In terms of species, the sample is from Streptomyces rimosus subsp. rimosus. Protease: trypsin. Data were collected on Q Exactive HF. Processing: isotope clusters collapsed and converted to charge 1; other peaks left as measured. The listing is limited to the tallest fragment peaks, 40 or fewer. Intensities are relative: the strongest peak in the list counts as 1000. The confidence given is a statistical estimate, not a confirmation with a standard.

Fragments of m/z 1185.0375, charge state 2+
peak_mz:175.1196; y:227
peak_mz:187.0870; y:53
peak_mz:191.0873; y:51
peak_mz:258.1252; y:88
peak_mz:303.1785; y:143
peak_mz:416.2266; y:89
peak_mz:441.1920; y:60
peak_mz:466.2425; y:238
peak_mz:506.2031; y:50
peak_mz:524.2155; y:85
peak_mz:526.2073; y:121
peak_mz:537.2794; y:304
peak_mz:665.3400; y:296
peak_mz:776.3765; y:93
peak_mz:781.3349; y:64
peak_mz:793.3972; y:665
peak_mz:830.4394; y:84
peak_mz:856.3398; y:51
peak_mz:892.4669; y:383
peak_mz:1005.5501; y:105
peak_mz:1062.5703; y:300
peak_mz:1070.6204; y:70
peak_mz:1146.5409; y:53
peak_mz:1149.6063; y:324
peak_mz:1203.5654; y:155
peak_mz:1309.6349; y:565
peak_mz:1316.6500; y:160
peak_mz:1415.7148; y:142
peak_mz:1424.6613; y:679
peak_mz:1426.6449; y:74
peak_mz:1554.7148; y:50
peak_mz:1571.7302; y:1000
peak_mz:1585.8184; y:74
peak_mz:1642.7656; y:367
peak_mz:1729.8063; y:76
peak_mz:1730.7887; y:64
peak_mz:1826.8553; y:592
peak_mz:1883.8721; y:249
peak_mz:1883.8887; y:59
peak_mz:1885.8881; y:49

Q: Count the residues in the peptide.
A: It contains 22 residues.

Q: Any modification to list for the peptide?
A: Yes, report carbamidomethylation on C12.

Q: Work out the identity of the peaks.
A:
- 1571.7302: y13
- 1424.6613: y12
- 793.3972: y6
- 1826.8553: y16
- 1309.6349: y11
- 892.4669: y7
- 1642.7656: y14
- 1149.6063: y10
- 537.2794: y4
- 1062.5703: y9
- 665.3400: y5
- 1883.8721: y17
- 466.2425: y3
- 175.1196: y1
- 303.1785: y2
- 526.2073: b6-NH3
- 1005.5501: y8
- 776.3765: y6-NH3
- 258.1252: b2
- 1729.8063: y15
- 781.3349: b9-NH3
- 1554.7148: y13-NH3

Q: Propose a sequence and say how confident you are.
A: {"AWGGNGPSAFDC[Carbamidomethyl]SGLVQQAYQR": "99%"}

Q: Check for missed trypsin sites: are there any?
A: No.